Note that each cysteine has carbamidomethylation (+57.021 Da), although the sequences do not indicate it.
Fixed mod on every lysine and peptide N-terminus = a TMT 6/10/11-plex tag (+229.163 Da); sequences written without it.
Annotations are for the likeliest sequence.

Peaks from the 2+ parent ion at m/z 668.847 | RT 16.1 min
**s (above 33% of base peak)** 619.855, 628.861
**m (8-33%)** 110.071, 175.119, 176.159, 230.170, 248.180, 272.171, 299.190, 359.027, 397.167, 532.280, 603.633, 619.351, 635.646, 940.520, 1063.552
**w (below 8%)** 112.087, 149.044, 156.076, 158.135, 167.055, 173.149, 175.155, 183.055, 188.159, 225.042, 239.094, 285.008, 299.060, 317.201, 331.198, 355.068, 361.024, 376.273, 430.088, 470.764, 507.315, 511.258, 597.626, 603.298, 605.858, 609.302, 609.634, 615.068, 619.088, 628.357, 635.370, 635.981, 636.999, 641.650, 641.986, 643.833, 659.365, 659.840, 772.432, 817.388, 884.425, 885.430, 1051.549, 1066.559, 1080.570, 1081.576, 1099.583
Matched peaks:
* 376.273 = y1
* 507.315 = y2
* 635.370 = y3
* 772.432 = y4
* 940.520 = y6
* 470.764 = y6^2
* 397.167 = b1
* 619.855 = prec-H3PO4^2
* 659.840 = prec-H2O^2
* 110.071 = Imm-H
* 230.170 = whole tag
First choice: S(ph)PAHQMK
How sure: high
Formula: C49[13C]8H96N13[15N]2O17PS; Matched intensity: 35%; Bond coverage: 5 of 6

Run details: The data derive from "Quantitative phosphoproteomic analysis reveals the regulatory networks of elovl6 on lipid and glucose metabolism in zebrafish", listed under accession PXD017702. The specimen is from Danio rerio. The sample: material: liver; extract: IMAC phosphopeptide enrichment; tmt mix: wild type and elovl6 knockout livers. Digested with trypsin. Setup: Q Exactive Plus, HCD.